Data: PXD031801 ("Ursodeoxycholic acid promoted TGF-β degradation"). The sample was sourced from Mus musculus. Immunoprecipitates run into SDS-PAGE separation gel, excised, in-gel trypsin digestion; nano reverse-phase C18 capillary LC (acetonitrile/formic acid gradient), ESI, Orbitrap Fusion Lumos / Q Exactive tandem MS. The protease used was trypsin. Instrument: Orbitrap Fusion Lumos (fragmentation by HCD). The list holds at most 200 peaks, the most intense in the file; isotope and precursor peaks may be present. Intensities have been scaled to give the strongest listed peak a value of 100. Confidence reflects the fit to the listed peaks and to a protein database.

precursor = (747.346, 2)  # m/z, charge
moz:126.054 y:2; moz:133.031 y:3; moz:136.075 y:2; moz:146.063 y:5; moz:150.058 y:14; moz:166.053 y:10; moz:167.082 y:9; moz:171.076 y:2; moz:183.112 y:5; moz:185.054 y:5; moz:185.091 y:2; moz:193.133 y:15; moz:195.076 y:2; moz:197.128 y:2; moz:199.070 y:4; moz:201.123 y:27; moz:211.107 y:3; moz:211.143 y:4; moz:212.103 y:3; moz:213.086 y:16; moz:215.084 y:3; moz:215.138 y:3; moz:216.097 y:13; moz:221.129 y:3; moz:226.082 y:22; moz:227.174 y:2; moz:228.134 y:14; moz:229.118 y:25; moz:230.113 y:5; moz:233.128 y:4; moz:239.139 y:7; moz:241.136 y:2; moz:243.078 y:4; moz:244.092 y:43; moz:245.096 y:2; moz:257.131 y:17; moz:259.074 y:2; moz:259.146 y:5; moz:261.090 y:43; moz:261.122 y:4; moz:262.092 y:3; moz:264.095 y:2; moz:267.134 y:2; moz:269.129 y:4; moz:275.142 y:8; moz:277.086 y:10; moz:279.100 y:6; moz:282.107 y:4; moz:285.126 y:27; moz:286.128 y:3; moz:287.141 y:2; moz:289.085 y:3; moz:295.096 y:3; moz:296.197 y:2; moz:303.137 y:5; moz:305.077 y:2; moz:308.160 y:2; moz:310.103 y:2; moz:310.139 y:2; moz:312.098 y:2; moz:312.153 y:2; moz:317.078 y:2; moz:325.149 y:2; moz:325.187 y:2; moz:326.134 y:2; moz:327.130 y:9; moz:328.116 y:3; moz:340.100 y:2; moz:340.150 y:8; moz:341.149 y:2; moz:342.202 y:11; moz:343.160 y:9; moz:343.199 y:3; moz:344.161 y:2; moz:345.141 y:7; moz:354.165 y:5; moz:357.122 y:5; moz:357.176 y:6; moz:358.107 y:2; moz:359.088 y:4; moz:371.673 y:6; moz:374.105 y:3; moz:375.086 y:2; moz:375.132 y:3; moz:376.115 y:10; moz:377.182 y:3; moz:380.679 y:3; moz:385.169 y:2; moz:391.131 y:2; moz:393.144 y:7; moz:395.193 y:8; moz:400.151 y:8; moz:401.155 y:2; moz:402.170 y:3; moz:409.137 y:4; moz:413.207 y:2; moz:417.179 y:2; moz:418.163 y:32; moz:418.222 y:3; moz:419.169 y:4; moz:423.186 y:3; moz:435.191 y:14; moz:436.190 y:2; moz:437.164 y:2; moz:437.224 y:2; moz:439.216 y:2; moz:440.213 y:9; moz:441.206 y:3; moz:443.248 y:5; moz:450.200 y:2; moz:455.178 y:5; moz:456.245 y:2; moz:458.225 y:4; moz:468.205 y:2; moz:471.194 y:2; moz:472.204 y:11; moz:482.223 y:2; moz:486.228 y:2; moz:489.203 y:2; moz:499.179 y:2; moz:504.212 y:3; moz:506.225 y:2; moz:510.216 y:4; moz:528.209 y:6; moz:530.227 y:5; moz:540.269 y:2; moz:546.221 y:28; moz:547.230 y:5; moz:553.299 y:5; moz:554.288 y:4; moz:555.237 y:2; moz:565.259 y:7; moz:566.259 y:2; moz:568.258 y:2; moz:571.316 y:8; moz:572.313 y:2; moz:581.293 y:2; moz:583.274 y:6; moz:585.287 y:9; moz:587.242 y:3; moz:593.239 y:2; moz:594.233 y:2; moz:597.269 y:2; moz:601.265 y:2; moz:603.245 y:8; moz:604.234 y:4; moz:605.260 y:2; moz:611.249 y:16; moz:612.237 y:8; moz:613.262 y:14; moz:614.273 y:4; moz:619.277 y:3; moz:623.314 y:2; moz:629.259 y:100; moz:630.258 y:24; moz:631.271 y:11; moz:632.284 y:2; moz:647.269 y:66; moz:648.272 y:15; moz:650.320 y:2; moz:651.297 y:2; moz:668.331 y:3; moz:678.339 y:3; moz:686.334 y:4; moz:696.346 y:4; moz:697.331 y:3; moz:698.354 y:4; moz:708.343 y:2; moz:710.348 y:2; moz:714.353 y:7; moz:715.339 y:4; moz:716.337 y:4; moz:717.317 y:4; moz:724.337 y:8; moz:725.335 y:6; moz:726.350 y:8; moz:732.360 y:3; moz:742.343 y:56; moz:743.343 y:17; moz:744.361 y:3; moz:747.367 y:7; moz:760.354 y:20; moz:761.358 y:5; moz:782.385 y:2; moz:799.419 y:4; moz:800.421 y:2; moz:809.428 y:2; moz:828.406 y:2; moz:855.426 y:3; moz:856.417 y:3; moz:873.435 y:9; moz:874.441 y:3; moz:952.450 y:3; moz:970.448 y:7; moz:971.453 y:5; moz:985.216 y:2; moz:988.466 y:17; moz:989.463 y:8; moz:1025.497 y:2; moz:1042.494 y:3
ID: (+42.01)-M(+15.99)LDQTLLDLNEM
Certainty: strong
Mods: acetylation on the N-terminus and oxidation on M1
Calculated mass: 1492.6789 Da
Matched intensity: 60%
Bonds covered: 10 of 11
Measured neutral mass: 1492.677 Da
Annotated peaks: 150.058: y1, 279.100: y2, 393.144: y3, 506.225: y4, 303.137: b2, 418.163: b3, 546.221: b4, 647.269: b5, 760.354: b6, 873.435: b7, 988.466: b8, 261.090: y2-H2O, 375.132: y3-H2O, 376.115: y3-NH3, 489.203: y4-NH3, 603.245: y5-H2O, 717.317: y6-NH3, 239.139: b2-CH4SO, 285.126: b2-H2O, 354.165: b3-CH4SO, 400.151: b3-H2O, 482.223: b4-CH4SO, 528.209: b4-H2O, 583.274: b5-CH4SO, 629.259: b5-H2O, 742.343: b6-H2O, 855.426: b7-H2O, 856.417: b7-NH3, 970.448: b8-H2O, 275.142: a2, 619.277: a5, 732.360: a6, 197.128: int. TL-H2O, 201.123: int. LD-CO, 212.103: int. QT-H2O, 215.138: int. TL, 216.097: int. DQ-CO, 227.174: int. LL, 228.134: int. LN, 229.118: int. LD, 230.113: int. QT, 244.092: int. DQ, 325.187: int. QTL-H2O, 327.130: int. DQT-H2O, 342.202: int. LLD, 343.160: int. DLN, 343.199: int. QTL, 345.141: int. DQT, 357.176: int. LDQ, 443.248: int. TLLD, 456.245: int. LDLN, 458.225: int. LDQT, 472.204: int. DLNE, 245.096: int. DQ isotope, 262.092: y2-H2O isotope, 286.128: b2-H2O isotope, 344.161: int. DLN isotope, 401.155: b3-H2O isotope, 419.169: b3 isotope, 547.230: b4 isotope, 630.258: b5-H2O isotope, 648.272: b5 isotope, 743.343: b6-H2O isotope, 761.358: b6 isotope, 874.441: b7 isotope, 971.453: b8-H2O isotope, 989.463: b8 isotope